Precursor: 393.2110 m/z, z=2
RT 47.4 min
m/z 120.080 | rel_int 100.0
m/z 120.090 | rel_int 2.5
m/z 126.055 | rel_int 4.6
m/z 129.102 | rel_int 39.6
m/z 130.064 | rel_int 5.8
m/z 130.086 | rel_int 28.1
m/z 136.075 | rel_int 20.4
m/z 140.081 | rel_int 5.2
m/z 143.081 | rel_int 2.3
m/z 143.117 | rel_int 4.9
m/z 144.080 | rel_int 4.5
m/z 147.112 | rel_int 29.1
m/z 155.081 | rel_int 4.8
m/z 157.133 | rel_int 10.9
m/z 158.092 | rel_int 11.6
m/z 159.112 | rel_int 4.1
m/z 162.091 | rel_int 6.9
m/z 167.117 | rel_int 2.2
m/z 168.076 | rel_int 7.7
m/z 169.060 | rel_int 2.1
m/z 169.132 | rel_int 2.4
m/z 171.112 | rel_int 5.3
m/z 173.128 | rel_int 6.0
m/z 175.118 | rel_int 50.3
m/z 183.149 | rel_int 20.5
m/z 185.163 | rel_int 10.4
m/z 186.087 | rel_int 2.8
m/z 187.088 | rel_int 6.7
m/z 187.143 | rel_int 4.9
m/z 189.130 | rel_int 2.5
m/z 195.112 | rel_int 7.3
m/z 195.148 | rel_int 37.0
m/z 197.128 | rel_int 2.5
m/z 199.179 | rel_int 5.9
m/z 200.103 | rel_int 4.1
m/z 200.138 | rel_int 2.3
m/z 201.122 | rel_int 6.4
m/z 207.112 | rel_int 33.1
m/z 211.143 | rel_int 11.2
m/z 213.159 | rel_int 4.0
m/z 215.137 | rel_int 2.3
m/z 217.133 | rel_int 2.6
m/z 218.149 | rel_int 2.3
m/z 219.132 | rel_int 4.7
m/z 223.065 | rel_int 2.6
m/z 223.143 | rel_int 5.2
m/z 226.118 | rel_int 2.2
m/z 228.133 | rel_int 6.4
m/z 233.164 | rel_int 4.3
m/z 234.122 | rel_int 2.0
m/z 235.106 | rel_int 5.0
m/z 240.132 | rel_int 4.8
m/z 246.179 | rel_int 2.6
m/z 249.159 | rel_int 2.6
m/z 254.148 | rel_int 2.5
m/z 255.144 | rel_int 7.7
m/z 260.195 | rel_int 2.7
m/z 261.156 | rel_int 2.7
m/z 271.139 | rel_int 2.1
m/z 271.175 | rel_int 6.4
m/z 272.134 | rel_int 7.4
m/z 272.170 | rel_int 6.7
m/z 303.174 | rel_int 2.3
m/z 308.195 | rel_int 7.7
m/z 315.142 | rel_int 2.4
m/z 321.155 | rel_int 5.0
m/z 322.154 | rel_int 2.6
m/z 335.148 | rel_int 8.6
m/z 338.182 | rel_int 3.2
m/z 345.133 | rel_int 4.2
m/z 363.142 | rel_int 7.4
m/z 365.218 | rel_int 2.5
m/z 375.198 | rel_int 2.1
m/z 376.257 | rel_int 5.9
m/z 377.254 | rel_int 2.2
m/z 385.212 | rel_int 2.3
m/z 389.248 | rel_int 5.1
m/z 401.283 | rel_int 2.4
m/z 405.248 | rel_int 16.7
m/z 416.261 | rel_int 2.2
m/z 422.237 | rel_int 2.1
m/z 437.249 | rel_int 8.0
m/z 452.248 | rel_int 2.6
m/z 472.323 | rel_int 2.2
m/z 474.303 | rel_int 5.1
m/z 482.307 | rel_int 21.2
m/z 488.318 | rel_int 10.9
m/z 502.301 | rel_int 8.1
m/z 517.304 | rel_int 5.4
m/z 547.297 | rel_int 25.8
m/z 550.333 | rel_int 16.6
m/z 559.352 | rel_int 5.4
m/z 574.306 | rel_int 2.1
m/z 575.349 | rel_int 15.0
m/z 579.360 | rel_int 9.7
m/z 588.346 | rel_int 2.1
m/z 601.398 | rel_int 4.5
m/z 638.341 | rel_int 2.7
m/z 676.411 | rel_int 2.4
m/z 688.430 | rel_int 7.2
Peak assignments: imm. F (120.080); y1-H2O (129.102); y1-NH3 (130.086); y1 (147.112); y2-H2O (200.138); y2-NH3 (201.122); a2 (207.112); y2 (218.149); b2 (235.106); y3 (365.218); y4 (452.248); y6 (638.341)
Match: FSVSFAK
Confidence: firm, 98%
Modified residues: none
Calculated monoisotopic mass: 784.4119 Da
Error: -5.7 ppm
Cleavages seen: 6 of 6
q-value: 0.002
Source protein: Inositol hexakisphosphate and diphosphoinositol-pentakisphosphate kinase 1 (Ppip5k1, A2ARP1)
Protein positions: 1067-1073
Observed mass: 784.407 Da
Residues whose order the peaks leave open: none

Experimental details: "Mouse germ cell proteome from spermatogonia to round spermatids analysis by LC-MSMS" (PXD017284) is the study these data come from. organism=Mus musculus. The sample: material: male germ cells; fraction: fraction 5. For digestion, trypsin was used. Fragmentation was carried out by HCD, with Q Exactive HF as the instrument.